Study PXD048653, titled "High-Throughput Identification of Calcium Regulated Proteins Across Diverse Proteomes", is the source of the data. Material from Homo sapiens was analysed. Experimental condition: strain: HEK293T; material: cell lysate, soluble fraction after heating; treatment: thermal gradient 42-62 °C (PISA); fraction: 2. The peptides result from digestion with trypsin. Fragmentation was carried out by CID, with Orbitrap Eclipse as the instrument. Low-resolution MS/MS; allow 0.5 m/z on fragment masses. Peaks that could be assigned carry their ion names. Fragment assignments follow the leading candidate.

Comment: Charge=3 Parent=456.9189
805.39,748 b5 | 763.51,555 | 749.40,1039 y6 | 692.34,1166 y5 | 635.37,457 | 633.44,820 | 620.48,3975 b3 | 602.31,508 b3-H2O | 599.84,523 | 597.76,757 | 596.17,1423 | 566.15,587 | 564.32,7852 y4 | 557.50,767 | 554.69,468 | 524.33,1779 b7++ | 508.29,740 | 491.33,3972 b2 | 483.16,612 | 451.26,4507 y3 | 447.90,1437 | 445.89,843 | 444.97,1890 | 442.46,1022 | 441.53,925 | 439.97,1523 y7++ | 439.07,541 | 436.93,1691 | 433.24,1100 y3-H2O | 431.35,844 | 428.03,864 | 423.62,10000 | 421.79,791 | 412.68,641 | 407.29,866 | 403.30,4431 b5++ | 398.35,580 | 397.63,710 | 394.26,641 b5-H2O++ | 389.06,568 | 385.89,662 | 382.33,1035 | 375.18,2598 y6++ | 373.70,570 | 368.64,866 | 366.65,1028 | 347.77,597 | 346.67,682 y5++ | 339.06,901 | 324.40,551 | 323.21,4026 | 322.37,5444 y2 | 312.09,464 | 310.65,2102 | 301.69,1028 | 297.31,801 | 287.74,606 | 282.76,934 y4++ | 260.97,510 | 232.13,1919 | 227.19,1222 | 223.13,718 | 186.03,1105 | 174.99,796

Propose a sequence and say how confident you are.
[TMTpro]-SVEGQLEFR [99%]